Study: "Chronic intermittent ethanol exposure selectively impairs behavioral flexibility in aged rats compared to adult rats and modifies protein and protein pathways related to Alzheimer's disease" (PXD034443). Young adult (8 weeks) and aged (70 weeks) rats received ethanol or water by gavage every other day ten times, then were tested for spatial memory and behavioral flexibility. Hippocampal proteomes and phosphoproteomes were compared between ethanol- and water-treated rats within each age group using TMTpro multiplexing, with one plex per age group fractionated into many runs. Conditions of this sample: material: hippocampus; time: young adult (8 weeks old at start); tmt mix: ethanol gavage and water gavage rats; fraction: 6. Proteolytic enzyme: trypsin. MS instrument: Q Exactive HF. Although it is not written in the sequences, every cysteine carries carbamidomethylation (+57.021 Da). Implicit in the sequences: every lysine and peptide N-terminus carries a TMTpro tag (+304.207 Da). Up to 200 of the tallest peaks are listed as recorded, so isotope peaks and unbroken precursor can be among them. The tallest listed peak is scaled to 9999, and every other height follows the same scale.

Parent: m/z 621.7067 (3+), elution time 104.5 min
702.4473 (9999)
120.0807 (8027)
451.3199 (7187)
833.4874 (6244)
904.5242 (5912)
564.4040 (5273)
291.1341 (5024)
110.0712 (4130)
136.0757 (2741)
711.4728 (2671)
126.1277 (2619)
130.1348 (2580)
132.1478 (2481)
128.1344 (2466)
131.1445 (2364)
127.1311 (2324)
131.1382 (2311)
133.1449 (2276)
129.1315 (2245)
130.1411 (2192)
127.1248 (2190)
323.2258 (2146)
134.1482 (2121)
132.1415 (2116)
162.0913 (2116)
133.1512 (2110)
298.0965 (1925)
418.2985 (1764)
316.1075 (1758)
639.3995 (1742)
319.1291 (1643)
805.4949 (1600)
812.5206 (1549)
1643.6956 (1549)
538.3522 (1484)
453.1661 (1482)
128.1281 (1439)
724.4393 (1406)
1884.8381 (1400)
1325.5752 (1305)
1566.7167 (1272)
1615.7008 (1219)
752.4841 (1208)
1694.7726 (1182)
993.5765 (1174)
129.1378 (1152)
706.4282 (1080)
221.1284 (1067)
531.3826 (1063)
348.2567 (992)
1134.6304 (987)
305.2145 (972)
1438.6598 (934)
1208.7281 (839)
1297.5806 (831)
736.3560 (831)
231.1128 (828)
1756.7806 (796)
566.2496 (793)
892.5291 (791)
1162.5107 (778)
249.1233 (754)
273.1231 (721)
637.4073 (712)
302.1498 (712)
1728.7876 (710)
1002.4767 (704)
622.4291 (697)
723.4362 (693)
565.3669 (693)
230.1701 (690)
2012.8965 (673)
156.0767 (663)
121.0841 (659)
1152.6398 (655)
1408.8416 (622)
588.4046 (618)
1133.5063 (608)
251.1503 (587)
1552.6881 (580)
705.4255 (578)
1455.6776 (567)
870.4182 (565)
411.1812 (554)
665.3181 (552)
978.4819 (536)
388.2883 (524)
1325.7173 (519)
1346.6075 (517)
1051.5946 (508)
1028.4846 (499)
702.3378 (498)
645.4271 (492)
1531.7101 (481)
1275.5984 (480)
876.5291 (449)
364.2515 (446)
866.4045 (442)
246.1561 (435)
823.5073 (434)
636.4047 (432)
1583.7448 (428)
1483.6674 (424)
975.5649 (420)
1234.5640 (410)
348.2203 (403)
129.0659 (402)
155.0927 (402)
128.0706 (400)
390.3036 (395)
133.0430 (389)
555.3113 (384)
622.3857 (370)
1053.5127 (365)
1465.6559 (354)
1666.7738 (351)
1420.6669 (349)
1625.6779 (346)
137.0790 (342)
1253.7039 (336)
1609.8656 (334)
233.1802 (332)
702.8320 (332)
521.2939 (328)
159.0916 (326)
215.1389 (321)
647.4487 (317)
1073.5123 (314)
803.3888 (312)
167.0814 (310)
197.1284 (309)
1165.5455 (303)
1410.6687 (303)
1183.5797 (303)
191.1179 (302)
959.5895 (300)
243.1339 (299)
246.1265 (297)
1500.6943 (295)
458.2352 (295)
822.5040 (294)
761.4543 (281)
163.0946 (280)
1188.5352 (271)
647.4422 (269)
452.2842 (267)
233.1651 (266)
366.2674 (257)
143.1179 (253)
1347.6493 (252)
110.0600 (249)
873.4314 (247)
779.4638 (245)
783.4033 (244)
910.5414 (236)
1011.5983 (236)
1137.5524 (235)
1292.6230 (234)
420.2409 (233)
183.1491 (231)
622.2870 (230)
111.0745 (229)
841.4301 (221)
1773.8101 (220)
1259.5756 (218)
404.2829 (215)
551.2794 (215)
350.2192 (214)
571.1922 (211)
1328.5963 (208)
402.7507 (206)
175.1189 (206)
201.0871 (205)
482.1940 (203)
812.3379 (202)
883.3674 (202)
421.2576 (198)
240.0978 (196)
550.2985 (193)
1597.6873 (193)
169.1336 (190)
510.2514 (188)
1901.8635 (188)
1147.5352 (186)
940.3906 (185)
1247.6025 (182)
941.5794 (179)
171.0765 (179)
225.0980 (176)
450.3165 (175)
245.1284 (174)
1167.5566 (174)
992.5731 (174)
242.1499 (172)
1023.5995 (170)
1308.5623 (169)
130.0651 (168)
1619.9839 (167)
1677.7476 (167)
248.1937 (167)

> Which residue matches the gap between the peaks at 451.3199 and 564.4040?
For a gap of 113.0841, the match is leucine or isoleucine (L/I), with residue mass 113.0841.

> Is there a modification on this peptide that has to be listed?
Negative.

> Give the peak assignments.
120.0807	immonium F
121.0841	immonium F isotope
126.1277	reporter ion
127.1248	reporter ion
127.1311	reporter ion
128.1281	reporter ion
128.1344	reporter ion
129.1315	reporter ion
129.1378	reporter ion
130.1348	reporter ion
130.1411	reporter ion
131.1382	reporter ion
131.1445	reporter ion
132.1415	reporter ion
132.1478	reporter ion
133.1449	reporter ion
133.1512	reporter ion
134.1482	reporter ion
221.1284	FT-CO internal
231.1128	FT-H2O internal
249.1233	FT internal
305.2145	intact tag
390.3036	a1+
418.2985	b1+
451.3199	y1+
531.3826	b2+
564.4040	y2+
588.4046	b3+
645.4271	b4+
702.4473	b5+
711.4728	y3+
805.4949	a6+
812.5206	y4+
833.4874	b6+
876.5291	a7+
904.5242	b7+
941.5794	y5-H2O+
959.5895	y5+
1023.5995	a8+
1051.5946	b8+
1134.6304	b9-H2O+
1152.6398	b9+

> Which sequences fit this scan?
{"IIGGGMAFTFLK": "very high"}

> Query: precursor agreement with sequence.
The theoretical value, m/z 621.7068, yields a relative error of -0.1 ppm.